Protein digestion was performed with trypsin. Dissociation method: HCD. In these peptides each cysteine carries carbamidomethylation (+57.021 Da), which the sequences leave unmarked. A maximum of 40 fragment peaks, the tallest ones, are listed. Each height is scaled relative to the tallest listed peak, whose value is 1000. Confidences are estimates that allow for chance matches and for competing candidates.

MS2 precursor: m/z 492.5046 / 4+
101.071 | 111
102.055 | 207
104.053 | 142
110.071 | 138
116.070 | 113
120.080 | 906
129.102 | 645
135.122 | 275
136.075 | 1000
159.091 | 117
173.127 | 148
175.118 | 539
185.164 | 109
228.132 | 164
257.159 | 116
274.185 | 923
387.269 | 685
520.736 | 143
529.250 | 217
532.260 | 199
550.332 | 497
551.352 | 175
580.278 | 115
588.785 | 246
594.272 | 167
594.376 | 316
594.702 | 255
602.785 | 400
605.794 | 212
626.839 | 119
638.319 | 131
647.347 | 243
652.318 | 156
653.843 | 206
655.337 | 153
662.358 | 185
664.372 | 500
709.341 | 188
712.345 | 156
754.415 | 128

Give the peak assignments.
175.12 (y1 +R), 274.19 (y2 +V), 387.27 (y3 +L), 550.33 (y4 +Y), 664.37 (y5 +N), 626.84 (y10++), 662.36 (y11++ +A), 529.25 (b10++), 602.79 (b11++ +F), 652.32 (b12++ +V), 709.34 (b13++ +N), 257.16 (y2-NH3), 647.35 (y5-NH3), 653.84 (y11-NH3++), 520.74 (b10-NH3++), 594.27 (b11-NH3++), 101.07 (Imm-Q), 120.08 (Imm-F), 136.08 (Imm-Y)

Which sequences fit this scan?
1. KDAQSNAARDFVNYLVR	99%